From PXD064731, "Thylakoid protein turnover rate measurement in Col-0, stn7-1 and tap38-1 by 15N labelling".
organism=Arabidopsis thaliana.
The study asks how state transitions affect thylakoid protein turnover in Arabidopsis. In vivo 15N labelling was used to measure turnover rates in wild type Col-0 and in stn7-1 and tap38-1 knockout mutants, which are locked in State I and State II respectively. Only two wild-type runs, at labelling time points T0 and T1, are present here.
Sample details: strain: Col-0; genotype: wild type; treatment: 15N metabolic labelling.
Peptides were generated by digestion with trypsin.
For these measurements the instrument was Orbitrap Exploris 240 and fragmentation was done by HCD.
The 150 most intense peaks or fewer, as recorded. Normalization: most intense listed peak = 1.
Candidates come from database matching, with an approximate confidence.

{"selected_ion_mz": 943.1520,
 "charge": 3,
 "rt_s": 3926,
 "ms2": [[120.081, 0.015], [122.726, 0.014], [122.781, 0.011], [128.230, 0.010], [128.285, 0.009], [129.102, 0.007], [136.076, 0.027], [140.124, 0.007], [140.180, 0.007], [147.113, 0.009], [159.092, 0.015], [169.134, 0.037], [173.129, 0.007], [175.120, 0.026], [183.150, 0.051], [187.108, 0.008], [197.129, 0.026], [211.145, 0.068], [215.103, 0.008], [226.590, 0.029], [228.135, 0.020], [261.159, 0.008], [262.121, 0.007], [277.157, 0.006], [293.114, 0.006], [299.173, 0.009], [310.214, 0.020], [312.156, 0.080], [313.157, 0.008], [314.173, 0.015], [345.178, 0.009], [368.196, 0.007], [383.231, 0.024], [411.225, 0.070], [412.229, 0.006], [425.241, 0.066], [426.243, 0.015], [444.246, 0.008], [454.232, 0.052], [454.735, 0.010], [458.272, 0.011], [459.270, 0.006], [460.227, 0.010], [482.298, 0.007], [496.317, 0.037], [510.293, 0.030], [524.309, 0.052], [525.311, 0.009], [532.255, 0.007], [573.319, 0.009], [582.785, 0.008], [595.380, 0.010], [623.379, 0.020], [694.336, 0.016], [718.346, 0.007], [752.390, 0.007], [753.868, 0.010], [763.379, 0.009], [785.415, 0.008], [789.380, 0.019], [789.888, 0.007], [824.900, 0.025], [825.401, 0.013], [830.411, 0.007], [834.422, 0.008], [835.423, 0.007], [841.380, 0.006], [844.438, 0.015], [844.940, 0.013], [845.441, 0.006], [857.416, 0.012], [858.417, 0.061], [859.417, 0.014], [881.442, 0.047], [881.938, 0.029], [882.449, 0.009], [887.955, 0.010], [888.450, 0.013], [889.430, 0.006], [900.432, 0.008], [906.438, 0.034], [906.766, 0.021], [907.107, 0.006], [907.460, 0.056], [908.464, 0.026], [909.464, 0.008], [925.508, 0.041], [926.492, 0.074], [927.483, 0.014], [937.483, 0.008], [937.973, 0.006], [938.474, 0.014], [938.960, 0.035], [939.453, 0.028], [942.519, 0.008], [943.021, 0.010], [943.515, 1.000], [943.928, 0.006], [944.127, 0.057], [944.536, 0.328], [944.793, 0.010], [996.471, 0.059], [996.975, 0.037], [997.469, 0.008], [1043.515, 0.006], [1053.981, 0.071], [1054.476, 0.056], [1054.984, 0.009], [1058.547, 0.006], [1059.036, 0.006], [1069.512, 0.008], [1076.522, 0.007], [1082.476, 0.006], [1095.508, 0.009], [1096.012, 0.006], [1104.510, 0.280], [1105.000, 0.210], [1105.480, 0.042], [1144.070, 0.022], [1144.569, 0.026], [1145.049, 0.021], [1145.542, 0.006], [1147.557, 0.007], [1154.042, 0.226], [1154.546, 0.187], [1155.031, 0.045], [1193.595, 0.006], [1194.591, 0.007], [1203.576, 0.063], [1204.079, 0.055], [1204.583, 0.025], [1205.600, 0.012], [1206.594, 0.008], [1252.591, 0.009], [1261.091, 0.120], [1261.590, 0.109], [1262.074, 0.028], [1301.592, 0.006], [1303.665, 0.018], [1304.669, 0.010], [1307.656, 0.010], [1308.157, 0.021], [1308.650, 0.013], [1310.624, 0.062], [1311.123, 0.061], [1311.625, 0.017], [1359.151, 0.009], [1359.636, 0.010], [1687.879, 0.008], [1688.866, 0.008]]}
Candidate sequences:
#1 LNASYYQIVSPSTVVGAEISHNFTTK via the M+1 peak (confidence 70%)
#2 LNASYYQ(deam)IVSPSTVVGAEISHNFTTK (confidence 15%)
Deamidation and a 13C precursor both add about 1 Da.
Precursor neutral mass: 2826.434 Da (M+1 peak)
Interpreted peaks (best match): immonium F 120.081; y1-H2O 129.102; immonium Y 136.076; y1 147.113; b2 228.135; b3 299.173; b4-H2O 368.196; y14²⁺ 752.390; y7 834.422; y7 isotope 835.423; y16²⁺ 844.438; y16²⁺ isotope 844.940; y16²⁺ 2nd isotope 845.441; y17²⁺ 887.955; y17²⁺ isotope 888.450; y18²⁺ 937.483; y9-H2O 1058.547; y9 1076.522; y10 1147.557; y12 1303.665; y12 isotope 1304.669; y16 1687.879